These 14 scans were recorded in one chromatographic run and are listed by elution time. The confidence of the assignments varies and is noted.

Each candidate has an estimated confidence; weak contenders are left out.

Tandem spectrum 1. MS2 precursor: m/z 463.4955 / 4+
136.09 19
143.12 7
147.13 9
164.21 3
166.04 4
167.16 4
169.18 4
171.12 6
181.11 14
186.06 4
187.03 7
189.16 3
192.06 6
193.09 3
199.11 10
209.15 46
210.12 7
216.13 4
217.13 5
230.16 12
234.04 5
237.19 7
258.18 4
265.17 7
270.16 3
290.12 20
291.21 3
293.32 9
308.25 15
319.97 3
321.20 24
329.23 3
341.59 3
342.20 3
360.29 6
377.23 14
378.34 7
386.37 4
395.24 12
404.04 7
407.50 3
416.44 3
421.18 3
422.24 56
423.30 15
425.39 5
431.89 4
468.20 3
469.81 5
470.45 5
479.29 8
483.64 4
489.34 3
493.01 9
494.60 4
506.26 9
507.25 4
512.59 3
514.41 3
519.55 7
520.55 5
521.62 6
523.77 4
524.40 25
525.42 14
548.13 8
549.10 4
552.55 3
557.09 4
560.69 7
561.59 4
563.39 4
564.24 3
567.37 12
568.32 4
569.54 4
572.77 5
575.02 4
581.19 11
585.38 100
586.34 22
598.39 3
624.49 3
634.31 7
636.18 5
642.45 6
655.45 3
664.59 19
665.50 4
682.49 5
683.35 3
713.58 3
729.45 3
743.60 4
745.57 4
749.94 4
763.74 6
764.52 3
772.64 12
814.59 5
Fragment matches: 585.38: y5 or y10++, 422.24: y4, 209.15: b2, 524.40: b5, 321.20: y3, 290.12: b3-H2O or b8+++, 664.59: y12++, 136.09: Imm-Y, 423.30: y4 isotope, 308.25: b3, 377.23: b4-H2O, 181.11: a2, 395.24: b4, 772.64: y14++, 567.37: y5-H2O, 581.19: b6, 147.13: y1, 506.26: b5-H2O, 493.01: y9++, 293.32: y5++, 507.25: b5-H2O isotope
Suggested sequence: HAVSEGTK[Carbamidomethyl]AVTKYTSSK
P(correct): 0.85
Calculated mass: 1849.9534 Da
Share of listed intensity explained: 54%

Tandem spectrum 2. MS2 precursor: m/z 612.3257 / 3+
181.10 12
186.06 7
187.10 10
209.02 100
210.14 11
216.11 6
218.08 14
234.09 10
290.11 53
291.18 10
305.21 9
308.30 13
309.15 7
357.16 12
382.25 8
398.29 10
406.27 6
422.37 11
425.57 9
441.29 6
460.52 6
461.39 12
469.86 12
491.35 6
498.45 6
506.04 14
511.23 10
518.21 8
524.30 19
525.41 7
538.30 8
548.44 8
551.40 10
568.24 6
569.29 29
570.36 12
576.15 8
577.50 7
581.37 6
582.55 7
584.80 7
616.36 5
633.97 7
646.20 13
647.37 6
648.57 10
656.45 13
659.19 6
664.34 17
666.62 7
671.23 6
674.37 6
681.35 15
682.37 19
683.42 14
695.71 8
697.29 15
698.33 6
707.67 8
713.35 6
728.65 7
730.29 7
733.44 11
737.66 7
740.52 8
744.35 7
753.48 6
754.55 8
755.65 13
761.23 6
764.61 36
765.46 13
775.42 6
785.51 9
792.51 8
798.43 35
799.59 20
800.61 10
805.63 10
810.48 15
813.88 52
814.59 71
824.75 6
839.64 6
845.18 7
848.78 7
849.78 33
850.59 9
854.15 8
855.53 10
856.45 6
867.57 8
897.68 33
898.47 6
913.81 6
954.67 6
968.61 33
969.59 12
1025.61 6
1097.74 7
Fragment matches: 209.02: b2, 290.11: b8+++ or b3-H2O, 813.88: y15++, 764.61: y14++, 798.43: y7, 897.68: y8, 968.61: y9, 849.78: y16++, 569.29: y5, 799.59: y7 isotope, 524.30: b5, 682.37: b7, 664.34: b7-H2O, 697.29: y6, 218.08: y2, 308.30: b3, 656.45: y12++, 969.59: y9 isotope, 570.36: y5 isotope, 181.10: a2, 469.86: b9++, 551.40: y5-H2O, 305.21: y3, 867.57: b8, 633.97: b12++, 577.50: y10++, 525.41: b5 isotope, 845.18: b16++, 581.37: b6, 406.27: y4, 698.33: y6 isotope
Suggested sequence: HAVSEGTK[Carbamidomethyl]AVTKYTSAK
P(correct): 0.60
Also possible: HAVSEGTKAVTK[Carbamidomethyl]YTSAK (0.10)

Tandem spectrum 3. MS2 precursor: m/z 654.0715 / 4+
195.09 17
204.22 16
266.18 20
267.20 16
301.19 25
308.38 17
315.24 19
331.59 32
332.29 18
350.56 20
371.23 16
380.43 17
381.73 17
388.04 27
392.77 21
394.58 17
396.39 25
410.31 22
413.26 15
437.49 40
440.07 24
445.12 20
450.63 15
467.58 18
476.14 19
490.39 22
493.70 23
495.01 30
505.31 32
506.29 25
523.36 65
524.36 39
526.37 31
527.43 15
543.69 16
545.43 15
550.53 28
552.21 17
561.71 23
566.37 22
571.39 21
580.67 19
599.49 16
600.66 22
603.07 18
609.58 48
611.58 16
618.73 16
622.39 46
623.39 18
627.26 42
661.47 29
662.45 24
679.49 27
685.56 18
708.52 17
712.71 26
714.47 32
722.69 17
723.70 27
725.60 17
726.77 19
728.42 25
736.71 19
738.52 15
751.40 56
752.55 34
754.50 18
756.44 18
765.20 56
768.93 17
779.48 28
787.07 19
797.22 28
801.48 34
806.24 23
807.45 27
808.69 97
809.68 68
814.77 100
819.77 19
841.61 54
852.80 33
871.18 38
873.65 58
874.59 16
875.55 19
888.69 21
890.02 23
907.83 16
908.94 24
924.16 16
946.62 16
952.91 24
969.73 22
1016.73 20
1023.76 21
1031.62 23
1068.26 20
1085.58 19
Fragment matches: 814.77: y14++, 808.69: y7, 523.36: y4, 873.65: b8, 765.20: y13++, 751.40: y6, 622.39: y5, 437.49: b8++, 871.18: y15++, 752.55: y6 isotope, 801.48: y21+++, 852.80: b15++, 505.31: y4-H2O, 714.47: y12++, 661.47: b6-H2O, 550.53: b5, 679.49: b6, 1023.76: y9 or y18-H2O++, 1068.26: y19++, 1085.58: b10, 332.29: b3-H2O, 623.39: y5 isotope, 204.22: y2, 543.69: b10++ or y14+++, 874.59: b8 isotope
Suggested sequence: VLHEAEGHIVTC[Propionamide]ETNTGEVYRGK
P(correct): 0.75

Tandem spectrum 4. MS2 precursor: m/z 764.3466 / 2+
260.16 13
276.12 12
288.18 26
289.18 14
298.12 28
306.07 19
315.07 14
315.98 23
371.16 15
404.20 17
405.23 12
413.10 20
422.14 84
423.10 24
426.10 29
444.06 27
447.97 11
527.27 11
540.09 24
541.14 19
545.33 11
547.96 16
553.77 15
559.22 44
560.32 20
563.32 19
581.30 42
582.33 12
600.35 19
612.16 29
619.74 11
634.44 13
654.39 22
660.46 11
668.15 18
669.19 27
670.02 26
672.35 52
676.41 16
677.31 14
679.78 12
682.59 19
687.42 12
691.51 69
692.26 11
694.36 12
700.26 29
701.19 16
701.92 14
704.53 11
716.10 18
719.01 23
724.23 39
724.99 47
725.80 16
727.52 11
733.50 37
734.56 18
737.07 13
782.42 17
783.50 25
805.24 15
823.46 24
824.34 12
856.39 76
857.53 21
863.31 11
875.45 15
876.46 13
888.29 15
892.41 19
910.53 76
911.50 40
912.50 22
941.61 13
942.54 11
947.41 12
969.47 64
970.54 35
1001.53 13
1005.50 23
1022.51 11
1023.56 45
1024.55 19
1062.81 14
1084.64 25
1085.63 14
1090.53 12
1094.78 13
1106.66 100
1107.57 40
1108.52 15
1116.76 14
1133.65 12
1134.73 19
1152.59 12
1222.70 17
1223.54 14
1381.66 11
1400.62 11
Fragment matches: 1106.66: b10, 422.14: y3, 910.53: y7, 856.39: b8, 691.51: b12++, 969.47: b9, 672.35: y5, 1023.56: y8, 559.22: y4, 911.50: y7 isotope, 1107.57: b10 isotope, 970.54: b9 isotope, 288.18: b3-H2O, 423.10: y3 isotope, 823.46: y6, 1005.50: y8-H2O, 857.53: b8 isotope, 560.32: y4 isotope, 306.07: b3, 600.35: b6-H2O, 892.41: y7-H2O, 1024.55: y8 isotope, 1222.70: y10, 404.20: y3-H2O, 1223.54: y10 isotope, 687.42: b7-H2O, 824.34: y6 isotope, 1381.66: b12
Suggested sequence: GTFAQLSELHC[Carbamidomethyl]DK plus a sodium ion in place of a proton (+21.982 Da), site not determined
P(correct): 0.90

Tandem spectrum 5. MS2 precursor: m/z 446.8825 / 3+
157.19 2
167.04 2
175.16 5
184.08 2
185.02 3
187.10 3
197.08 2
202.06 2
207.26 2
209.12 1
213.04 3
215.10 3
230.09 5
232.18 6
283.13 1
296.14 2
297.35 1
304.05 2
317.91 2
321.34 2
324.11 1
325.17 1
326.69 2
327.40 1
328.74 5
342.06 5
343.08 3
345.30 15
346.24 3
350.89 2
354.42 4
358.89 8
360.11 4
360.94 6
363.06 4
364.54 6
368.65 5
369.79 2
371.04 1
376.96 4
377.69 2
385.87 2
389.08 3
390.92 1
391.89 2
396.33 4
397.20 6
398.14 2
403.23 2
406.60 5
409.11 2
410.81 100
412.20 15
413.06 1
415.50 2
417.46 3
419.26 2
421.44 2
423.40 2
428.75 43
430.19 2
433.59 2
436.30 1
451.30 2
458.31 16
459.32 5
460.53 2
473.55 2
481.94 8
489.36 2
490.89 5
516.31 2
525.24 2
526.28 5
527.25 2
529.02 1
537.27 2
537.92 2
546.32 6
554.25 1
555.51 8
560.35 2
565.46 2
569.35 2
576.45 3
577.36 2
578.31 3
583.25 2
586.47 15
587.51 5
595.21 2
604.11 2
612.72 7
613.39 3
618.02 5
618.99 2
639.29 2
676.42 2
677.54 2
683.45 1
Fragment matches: 458.31: y4, 586.47: y5, 345.30: y3, 232.18: y2, 587.51: y5 isotope, 459.32: y4 isotope, 230.09: b2, 175.16: y1
Suggested sequence: NDEELNKLLGR with a calcium ion in place of two protons (+37.947 Da); the site is not settled
P(correct): 0.90

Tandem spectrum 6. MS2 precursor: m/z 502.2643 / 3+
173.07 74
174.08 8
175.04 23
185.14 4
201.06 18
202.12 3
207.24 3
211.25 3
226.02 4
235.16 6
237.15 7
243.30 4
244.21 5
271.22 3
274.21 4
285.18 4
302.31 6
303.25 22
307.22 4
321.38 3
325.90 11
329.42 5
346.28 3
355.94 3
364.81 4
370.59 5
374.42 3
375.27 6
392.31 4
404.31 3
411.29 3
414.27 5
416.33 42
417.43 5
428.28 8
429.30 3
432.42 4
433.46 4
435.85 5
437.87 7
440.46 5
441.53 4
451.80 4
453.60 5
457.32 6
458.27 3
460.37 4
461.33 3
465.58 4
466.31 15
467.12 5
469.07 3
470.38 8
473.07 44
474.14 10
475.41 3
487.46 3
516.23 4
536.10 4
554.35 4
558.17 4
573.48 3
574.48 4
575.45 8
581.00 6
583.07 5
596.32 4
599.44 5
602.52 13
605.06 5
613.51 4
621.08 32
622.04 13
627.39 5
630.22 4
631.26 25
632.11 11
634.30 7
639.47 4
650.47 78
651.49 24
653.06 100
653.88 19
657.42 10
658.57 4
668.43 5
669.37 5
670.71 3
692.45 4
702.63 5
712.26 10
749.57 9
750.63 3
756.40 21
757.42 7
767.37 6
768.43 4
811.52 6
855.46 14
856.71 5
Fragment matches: 653.06: y11++, 650.47: y5, 173.07: a2, 416.33: y3, 651.49: y5 isotope, 175.04: y1, 303.25: y2, 756.40: b7, 201.06: b2, 855.46: b8, 602.52: y10++, 325.90: y5++, 749.57: y6, 757.42: b7 isotope, 302.31: b3, 417.43: y3 isotope, 274.21: a3, 487.46: y4, 750.63: y6 isotope
Suggested sequence: TVTAM[Oxidation]DVVYALKR and a sodium ion in place of a proton (+21.982 Da), position not fixed by the fragments
P(correct): 0.90
Source protein: Histone H4 (JEQ12_000786, A0A836CVN3)
Taxon: Ovis aries

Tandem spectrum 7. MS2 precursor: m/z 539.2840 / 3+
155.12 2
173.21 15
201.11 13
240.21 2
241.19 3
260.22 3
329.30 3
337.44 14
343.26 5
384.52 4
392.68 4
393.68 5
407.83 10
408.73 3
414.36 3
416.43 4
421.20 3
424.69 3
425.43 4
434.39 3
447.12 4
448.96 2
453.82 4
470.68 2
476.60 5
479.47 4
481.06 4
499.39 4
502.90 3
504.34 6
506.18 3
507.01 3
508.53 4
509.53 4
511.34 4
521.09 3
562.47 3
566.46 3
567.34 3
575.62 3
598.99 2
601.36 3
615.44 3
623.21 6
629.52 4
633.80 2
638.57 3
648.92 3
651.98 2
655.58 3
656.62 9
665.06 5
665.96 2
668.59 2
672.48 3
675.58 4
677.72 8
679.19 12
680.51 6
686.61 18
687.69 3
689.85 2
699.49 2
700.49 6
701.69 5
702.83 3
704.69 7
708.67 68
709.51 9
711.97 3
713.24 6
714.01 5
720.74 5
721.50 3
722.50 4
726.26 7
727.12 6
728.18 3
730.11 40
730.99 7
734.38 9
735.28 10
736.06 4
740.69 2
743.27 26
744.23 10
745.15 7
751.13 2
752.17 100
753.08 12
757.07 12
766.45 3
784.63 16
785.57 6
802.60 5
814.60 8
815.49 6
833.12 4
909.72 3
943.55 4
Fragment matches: 752.17: y13++, 708.67: y12++, 743.27: y13-H2O++ or y13-NH3++, 173.21: a2, 337.44: y6++, 201.11: b2, 679.19: b12++, 735.28: b13++, 407.83: b7++, 943.55: b8, 260.22: y2
Suggested sequence: ISGLIYEETRGVLK with a calcium ion in place of two protons (+37.947 Da); the site is not settled
P(correct): 0.90
Source protein: Histone H4 (JEQ12_000786, A0A836CVN3)
Taxon: Ovis aries

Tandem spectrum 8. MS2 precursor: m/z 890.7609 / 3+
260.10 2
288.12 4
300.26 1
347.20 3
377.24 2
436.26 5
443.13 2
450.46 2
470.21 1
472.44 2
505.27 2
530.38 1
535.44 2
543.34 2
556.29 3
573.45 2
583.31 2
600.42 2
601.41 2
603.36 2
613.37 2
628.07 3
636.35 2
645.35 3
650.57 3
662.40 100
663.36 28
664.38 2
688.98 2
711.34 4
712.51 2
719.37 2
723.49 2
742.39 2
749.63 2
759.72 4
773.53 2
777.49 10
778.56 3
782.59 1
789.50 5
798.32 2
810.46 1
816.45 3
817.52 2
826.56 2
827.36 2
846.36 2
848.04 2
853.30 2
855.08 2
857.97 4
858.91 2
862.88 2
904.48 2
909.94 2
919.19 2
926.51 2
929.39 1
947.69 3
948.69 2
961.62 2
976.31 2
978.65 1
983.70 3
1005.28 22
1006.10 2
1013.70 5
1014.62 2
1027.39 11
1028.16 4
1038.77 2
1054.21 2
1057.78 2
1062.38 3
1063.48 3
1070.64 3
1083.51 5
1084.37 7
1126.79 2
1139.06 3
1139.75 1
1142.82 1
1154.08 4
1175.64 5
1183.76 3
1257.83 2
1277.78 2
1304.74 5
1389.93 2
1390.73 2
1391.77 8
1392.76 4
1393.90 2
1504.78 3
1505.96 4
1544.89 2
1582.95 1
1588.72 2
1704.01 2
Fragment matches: 662.40: y5, 663.36: y5 isotope, 1005.28: b17++, 1027.39: y16++, 777.49: y6, 1013.70: y8, 436.26: y3, 816.45: b8-H2O, 983.70: y15++, 645.35: y5-NH3, 778.56: y6 isotope, 919.19: y14++, 377.24: b4, 600.42: b6-H2O, 1126.79: y9, 1014.62: y8 isotope, 817.52: b8-H2O isotope
Suggested sequence: GTFAQLSELHC[Carbamidomethyl]DK[Carbamidomethyl]LHVDPENFR
P(correct): 0.30
Also possible: GTFAQLSELHC[Carbamidomethyl]DKLH[Carbamidomethyl]VDPENFR (0.20); GTFAQLSELHC[Carbamidomethyl]D[Carbamidomethyl]KLHVDPENFR (0.15); GTFAQLSELH[Carbamidomethyl]C[Carbamidomethyl]DKLHVDPENFR (0.10)

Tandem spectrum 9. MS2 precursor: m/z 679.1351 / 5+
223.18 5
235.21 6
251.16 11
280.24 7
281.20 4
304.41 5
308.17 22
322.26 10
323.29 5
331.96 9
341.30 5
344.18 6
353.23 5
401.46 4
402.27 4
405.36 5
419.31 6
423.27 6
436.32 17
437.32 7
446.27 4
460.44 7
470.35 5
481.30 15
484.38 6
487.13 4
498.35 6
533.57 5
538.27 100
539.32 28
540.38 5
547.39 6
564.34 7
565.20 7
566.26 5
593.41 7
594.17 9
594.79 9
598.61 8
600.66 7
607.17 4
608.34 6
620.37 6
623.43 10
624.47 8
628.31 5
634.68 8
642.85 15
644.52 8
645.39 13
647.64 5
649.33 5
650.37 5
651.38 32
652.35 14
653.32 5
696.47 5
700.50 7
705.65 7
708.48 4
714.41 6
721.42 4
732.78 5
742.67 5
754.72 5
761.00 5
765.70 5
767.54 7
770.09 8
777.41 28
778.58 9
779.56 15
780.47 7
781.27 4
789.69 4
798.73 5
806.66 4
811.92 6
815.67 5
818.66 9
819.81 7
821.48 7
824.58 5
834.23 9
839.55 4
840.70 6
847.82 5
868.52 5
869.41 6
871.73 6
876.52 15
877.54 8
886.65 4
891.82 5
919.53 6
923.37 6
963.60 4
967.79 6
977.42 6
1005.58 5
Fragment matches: 538.27: b4, 651.38: b5, 777.41: y6, 539.32: b4 isotope, 308.17: b2, 436.32: y3, 779.56: b6, 876.52: y7, 652.35: b5 isotope, 645.39: y5-NH3, 322.26: y2, 594.17: y14+++, 331.96: y5++, 778.58: y6 isotope, 877.54: y7 isotope, 780.47: b6 isotope, 280.24: a2, 423.27: b3, 919.53: b8-H2O
Suggested sequence: [Carbamidomethyl]-HLDDLKGTFAQLSELHC[Carbamidomethyl]DKLHVDPENFR
P(correct): 0.55
Also possible: H[Carbamidomethyl]LDDLKGTFAQLSELHC[Carbamidomethyl]DKLHVDPENFR (0.10)

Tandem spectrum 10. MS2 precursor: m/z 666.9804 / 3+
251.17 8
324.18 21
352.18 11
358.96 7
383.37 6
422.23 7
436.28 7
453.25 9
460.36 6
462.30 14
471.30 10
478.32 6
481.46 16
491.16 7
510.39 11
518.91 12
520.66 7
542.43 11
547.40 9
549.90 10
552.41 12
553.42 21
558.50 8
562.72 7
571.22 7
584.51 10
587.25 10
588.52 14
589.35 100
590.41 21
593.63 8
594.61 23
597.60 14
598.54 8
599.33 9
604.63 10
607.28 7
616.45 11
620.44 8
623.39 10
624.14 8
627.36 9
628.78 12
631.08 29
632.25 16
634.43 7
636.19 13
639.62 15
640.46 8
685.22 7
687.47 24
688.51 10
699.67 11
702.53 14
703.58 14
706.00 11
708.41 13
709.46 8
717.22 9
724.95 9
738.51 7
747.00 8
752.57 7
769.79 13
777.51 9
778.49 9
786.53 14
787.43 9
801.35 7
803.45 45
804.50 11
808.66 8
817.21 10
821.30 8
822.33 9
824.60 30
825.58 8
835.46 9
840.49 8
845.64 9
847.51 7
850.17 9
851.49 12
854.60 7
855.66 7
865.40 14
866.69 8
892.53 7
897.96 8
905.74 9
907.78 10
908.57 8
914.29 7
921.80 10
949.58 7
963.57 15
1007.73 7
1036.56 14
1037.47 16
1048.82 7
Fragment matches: 589.35: y5, 803.45: y7, 824.60: y14++, 324.18: a2, 590.41: y5 isotope, 963.57: y8, 1036.56: b8, 462.30: b7++, 702.53: y6, 518.91: b8++, 352.18: b2, 804.50: y7 isotope, 706.00: b11++, 453.25: b3, 897.96: y15++
Suggested sequence: [Carbamidomethyl]-FFTFHADIC[Carbamidomethyl]TLPDTEK
P(correct): 0.85
Calculated mass: 1997.9193 Da
Share of listed intensity explained: 28%

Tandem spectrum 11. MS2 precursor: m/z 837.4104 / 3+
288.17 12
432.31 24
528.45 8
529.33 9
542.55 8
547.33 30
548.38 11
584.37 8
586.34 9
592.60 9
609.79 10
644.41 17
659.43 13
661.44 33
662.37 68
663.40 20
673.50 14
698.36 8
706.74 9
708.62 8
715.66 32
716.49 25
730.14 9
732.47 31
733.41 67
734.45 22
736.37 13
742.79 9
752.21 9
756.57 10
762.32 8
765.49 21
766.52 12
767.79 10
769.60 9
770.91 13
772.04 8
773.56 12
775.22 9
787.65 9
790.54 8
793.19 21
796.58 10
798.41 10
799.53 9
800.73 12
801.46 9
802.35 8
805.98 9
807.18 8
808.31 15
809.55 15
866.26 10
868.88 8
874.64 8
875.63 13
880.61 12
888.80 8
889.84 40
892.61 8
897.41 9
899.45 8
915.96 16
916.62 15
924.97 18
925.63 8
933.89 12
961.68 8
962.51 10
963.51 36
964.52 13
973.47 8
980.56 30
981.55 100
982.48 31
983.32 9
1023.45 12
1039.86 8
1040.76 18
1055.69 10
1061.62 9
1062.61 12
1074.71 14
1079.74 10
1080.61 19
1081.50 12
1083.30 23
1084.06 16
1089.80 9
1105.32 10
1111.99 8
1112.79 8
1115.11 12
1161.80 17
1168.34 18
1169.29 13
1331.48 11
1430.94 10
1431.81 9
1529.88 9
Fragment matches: 981.55: y9, 662.37: y6, 733.41: y7, 889.84: b16++, 963.51: y9-H2O, 715.66: b13++, 547.33: y5, 432.31: y4, 734.45: y7 isotope, 765.49: b14++, 663.40: y6 isotope, 1080.61: y10, 924.97: b17++, 915.96: b17-H2O++, 1074.71: b20-H2O++, 288.17: y2, 880.61: b16-H2O++, 1081.50: y10 isotope, 1062.61: y10-H2O, 548.38: y5 isotope, 756.57: b14-H2O++, 529.33: y5-H2O, 1529.88: b14, 1111.99: b21++, 973.47: b18-H2O++
Suggested sequence: SLGISPFHEYAEVVFTAN[Deamidated]DSGLR
P(correct): 0.95
Calculated mass: 2509.2125 Da
Share of listed intensity explained: 41%
Source protein: Transthyretin (TTR, P12303)
Taxon: Ovis aries

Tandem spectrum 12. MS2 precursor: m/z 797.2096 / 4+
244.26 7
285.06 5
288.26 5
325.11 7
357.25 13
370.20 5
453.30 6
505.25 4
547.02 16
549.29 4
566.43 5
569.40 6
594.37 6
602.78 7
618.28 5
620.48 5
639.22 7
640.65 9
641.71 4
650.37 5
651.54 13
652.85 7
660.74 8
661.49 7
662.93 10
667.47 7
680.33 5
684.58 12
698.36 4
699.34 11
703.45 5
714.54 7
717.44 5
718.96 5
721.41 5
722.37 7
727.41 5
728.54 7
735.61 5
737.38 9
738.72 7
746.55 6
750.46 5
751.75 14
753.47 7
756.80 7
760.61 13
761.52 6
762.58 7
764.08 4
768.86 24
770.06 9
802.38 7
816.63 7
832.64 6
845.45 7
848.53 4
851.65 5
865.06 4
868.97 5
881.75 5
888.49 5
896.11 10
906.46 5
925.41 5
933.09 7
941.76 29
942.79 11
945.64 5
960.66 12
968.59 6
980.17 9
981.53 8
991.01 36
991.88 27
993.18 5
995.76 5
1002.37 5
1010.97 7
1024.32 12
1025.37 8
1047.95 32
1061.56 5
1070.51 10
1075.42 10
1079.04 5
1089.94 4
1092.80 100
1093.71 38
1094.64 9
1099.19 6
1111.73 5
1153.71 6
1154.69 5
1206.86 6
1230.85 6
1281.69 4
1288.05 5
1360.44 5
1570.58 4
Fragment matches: 1092.80: y10, 1093.71: y10 isotope, 991.01: b19++, 1047.95: b20++, 941.76: b18++, 547.02: y10++, 357.25: y3, 699.34: b6-NH3, 1070.51: b9, 980.17: y28-H2O+++, 640.65: y6, 244.26: y2, 569.40: y5, 881.75: y8, 995.76: y9, 641.71: y6 isotope, 698.36: b6-H2O
Suggested sequence: N[Deamidated]DEELNKLLGKVTIAQGGVLPNIQAVLLPK
P(correct): 0.60
Also possible: NDEELN[Deamidated]KLLGKVTIAQGGVLPNIQAVLLPK (0.35)

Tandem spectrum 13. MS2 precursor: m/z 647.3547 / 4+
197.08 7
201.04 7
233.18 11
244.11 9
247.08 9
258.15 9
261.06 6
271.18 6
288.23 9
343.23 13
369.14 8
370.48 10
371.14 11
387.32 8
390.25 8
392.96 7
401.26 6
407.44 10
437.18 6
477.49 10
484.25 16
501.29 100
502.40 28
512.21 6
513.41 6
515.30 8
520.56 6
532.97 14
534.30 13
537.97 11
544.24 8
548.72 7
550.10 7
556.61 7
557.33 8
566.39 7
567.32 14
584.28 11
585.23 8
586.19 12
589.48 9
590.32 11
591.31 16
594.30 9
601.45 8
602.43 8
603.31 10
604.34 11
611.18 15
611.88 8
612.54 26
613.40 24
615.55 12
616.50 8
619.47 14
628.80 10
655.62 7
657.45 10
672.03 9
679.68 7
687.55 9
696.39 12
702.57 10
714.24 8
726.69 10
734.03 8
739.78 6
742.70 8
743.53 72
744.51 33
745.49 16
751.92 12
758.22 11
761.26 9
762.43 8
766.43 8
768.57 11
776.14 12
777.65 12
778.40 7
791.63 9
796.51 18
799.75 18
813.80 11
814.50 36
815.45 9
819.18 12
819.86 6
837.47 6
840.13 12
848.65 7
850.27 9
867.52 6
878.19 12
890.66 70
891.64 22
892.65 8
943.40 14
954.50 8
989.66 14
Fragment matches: 501.29: y4, 743.53: y6, 890.66: y7, 814.50: b7, 744.51: y6 isotope, 502.40: y4 isotope, 891.64: y7 isotope, 796.51: b7-H2O or y20+++, 799.75: b14++, 943.40: b8, 989.66: y8, 815.45: b7 isotope, 288.23: y2, 258.15: b3, 387.32: y3
Suggested sequence: ISGLIYEETRGVLKVFLENVIR with a calcium ion in place of two protons (+37.947 Da) (unlocalised)
P(correct): 0.90
Source protein: Histone H4 (JEQ12_000786, A0A836CVN3)
Taxon: Ovis aries

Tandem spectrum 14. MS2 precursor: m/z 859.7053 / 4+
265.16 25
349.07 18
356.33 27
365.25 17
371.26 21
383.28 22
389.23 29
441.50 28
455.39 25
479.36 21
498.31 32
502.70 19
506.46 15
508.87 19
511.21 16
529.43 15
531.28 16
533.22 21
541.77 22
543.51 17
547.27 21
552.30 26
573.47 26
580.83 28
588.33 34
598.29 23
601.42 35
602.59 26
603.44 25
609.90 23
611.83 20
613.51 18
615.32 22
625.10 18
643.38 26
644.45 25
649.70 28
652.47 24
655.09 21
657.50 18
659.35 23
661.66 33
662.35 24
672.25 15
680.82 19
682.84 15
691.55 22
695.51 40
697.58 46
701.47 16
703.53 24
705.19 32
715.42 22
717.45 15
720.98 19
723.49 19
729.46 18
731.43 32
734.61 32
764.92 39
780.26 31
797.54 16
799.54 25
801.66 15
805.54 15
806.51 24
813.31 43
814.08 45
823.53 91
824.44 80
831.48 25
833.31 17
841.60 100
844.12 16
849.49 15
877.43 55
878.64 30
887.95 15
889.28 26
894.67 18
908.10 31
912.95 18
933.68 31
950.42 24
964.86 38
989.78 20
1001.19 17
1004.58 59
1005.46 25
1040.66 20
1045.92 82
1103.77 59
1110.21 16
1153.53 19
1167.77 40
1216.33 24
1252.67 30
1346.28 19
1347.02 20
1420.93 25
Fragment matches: -
Suggested sequence: no peptide assigned

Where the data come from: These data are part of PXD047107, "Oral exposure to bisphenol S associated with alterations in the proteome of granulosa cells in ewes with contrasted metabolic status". Sample: Ovis aries. Sample details: strain: Ile-de-France; material: granulosa cells from preovulatory follicles; fraction: gel band 4. Proteolytic enzyme: trypsin. The measurements were made on LTQ Orbitrap Velos. Fragment masses are of low resolution, good to about 0.5 m/z.